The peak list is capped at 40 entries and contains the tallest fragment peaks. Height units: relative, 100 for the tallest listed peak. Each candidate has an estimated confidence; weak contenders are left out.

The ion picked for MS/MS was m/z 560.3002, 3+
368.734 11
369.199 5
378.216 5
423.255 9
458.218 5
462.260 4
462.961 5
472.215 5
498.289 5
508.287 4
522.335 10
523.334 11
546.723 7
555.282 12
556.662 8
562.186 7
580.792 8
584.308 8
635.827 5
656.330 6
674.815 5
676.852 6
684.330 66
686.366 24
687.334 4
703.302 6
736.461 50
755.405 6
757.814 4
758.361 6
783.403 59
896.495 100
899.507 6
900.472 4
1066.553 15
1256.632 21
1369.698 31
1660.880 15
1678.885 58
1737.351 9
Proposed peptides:
- VRPSDEVC[Carbamidomethyl]K[hydroxyisobutyryl]VLYK: 90%
Modified residues: carbamidomethylation on C8 and hydroxyisobutyrylation on K9; Theoretical neutral mass: 1677.8760 Da; Mass error: +1.7 ppm; Matched intensity: 71%; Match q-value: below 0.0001; Observed mass: 1677.879 Da; Order taken from the database: V1-D5, Y12-K13
Annotation: 423.255 y3, 522.335 y4, 736.461 y5, 368.734 y5++, 896.495 y6, 498.289 y7++, 555.282 b5, 684.330 b6, 783.403 b7, 472.215 b8++, 1256.632 b10, 1369.698 b11, 676.852 b11-NH3++, 755.405 a7, 1678.885 parent

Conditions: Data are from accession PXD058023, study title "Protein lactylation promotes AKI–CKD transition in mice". Taxon: Mus musculus. Conditions of this sample: material: kidney. Proteins were subjected to digestion with trypsin. Source instrument: timsTOF Pro. Multiply charged fragments may be listed at their singly charged m/z, since the data were charge-deconvoluted.